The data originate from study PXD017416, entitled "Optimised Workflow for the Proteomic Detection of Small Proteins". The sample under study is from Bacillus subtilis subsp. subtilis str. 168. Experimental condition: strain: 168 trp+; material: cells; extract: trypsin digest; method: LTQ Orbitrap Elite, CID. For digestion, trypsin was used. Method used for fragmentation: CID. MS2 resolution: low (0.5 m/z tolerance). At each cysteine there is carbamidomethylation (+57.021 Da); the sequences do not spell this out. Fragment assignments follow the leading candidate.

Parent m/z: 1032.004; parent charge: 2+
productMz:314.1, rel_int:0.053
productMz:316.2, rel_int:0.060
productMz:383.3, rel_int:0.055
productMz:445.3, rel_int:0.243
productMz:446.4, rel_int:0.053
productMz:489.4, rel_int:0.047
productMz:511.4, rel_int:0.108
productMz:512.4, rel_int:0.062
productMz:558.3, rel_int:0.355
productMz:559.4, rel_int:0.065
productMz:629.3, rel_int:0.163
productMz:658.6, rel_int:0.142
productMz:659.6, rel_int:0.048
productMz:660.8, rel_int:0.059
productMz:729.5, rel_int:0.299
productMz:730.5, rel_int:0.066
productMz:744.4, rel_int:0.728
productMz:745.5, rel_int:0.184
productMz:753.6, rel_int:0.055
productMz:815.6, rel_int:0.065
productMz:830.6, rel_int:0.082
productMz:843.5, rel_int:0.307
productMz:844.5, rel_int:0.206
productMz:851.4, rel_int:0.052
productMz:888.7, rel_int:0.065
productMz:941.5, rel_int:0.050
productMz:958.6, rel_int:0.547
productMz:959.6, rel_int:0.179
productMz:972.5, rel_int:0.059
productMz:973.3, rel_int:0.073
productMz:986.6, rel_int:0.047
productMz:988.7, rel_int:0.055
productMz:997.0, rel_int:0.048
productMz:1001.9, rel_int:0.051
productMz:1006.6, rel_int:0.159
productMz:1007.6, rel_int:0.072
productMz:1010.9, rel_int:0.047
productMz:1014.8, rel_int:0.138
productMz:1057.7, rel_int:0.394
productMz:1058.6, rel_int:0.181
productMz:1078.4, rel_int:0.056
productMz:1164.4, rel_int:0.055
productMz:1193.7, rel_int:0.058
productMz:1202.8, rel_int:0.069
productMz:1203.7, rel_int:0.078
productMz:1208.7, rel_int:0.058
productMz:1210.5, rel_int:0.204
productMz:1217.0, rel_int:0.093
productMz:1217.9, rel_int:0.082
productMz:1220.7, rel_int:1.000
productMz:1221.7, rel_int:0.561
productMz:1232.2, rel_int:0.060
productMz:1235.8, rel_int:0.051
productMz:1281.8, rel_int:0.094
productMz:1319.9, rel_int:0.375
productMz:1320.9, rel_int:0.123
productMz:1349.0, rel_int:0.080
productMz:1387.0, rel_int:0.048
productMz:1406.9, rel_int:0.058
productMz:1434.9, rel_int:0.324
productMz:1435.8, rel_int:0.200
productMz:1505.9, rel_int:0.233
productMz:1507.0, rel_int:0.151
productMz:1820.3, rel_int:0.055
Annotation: 383.3 is y3 +AHR, 511.4 is y5 +GA, 658.6 is y6 +F, 729.5 is y7 +A, 844.5 is y8 +D, 958.6 is y9 +N, 1057.7 is y10 +V, 1220.7 is y11 +Y, 1319.9 is y12 +V, 1434.9 is y13 +D, 1505.9 is y14 +A, 753.6 is y14++, 316.2 is b3 +(+26)-AFA, 445.3 is b4 +E, 558.3 is b5 +L, 629.3 is b6 +A, 744.4 is b7 +D, 843.5 is b8 +V, 1006.6 is b9 +Y, 941.5 is y9-NH3, 1203.7 is y11-NH3, 988.7 is b9-H2O, 815.6 is a8, 446.4 is b4 isotope, 559.4 is b5 isotope, 659.6 is y6 isotope, 730.5 is y7 isotope, 745.5 is b7 isotope, 959.6 is y9 isotope, 1007.6 is b9 isotope, 1058.6 is y10 isotope, 1221.7 is y11 isotope, 1320.9 is y12 isotope, 1435.8 is y13 isotope, 1507.0 is y14 isotope
Putative IDs:
1. (+26)-AFAELADVYVNDAFGAAHR: fairly high
Modifications: an acetaldehyde adduct on the N-terminus | Measured neutral mass: 2061.993 Da | Order taken from the database: A1-A3, G15-A16, A17-R19